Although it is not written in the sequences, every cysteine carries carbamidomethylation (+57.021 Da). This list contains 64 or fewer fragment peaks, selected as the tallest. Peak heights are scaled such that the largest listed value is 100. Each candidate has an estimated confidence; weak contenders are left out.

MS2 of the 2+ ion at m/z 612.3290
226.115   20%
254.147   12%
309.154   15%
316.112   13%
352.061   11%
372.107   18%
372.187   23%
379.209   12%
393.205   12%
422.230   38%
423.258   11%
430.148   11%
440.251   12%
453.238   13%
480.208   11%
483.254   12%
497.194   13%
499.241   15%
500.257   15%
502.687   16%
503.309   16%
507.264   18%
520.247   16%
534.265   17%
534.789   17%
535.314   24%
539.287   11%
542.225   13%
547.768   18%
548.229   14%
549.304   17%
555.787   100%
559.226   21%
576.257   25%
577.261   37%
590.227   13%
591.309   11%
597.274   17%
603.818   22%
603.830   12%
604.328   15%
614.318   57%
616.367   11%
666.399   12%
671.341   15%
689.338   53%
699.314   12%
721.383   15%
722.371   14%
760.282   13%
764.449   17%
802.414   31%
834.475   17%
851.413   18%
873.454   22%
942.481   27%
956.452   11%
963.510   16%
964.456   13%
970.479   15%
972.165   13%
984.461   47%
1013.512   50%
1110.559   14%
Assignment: LPAS[-18.0106]ALLGEENK, probability 0.90
Modified residues: dehydration on S4 | Calculated mass: 1222.6558 Da | Mass error: -10.0 ppm | Matched intensity: 45% | Bond coverage: 9 of 11 | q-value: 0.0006 | Order not fixed by the main ion series: G8-E9, N11-K12
Identified fragments: 576.257 = y5, 689.338 = y6, 802.414 = y7, 873.454 = y8, 942.481 = y9, 1013.512 = y10, 507.264 = y10^2, 1110.559 = y11, 555.787 = y11^2, 422.230 = b5, 535.314 = b6, 834.475 = b9, 963.510 = b10, 372.187 = y3-18, 559.226 = y5-17, 671.341 = y6-18, 393.205 = y7-17^2, 603.818 = p-17^2, 254.147 = int. S[-18.0106]AL, 309.154 = int. PAS[-18.0106]A, 316.112 = int. GEE

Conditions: Sample conditions: organism: Macaca fascicularis; material: sperm. Proteins were subjected to digestion with trypsin. Spectra from timsTOF Pro.